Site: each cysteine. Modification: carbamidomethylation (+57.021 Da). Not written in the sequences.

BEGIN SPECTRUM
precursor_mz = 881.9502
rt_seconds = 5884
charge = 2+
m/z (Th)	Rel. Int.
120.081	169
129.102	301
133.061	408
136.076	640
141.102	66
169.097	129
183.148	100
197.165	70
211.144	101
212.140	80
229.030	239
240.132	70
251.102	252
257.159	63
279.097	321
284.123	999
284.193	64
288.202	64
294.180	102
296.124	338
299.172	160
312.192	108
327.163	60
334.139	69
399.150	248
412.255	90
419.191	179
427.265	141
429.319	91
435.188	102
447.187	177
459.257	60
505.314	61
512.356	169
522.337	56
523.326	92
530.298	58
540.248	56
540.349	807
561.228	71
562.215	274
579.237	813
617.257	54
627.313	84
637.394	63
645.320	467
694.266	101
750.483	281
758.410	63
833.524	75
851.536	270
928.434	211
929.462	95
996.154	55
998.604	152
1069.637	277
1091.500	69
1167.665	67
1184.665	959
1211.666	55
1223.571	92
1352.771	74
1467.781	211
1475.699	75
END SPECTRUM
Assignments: 120.081 = immonium F; 133.061 = y1; 136.076 = immonium Y; 141.102 = int(PA-CO); 169.097 = int(PA); 183.148 = int(LP-CO); 211.144 = int(LP); 240.132 = b2-NH3; 257.159 = b2; 279.097 = y2-NH3; 284.123 = int(ADP); 294.180 = int(PLT-H2O); 296.124 = y2; 299.172 = int(QGL); 312.192 = int(PLT); 334.139 = int(FAD); 399.150 = int(DPAD); 412.255 = int(QGLL); 427.265 = b4; 435.188 = int(TFAD); 447.187 = int(PADY); 459.257 = int(PLTF); 512.356 = a5; 522.337 = b5-H2O; 523.326 = b5-NH3; 530.298 = int(PLTFA); 540.349 = b5; 561.228 = y5-H2O; 562.215 = y5-NH3; 579.237 = y5; 637.394 = b6; 645.320 = int(PLTFAD); 694.266 = y6; 750.483 = b7; 833.524 = b8-H2O; 851.536 = b8; 998.604 = b9; 1069.637 = b10; 1184.665 = b11; 1223.571 = y11; 1352.771 = b13; 1467.781 = b14
What it could be:
- KQGLLPLTFADPADYN (prob. 0.99)
Monoisotopic mass: 1761.8938 Da | Precursor error: -4.5 ppm | Explained intensity: 81% | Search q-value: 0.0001 | Protein: Aconitate hydratase, mitochondrial (ACO2, Q99798) | Location: 701-716 | Taxon: Homo sapiens | Observed mass: 1761.886 Da | Order not shown by the fragments: K1-Q2, G3-L4, P12-A13

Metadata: The sample is from Homo sapiens. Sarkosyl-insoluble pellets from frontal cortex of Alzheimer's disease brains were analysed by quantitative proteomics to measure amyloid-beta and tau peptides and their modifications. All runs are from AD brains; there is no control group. Conditions of this sample: material: frontal cortex; clinical group: Alzheimer's disease. The proteins had been digested by Lys-N. Setup: Orbitrap Eclipse, HCD.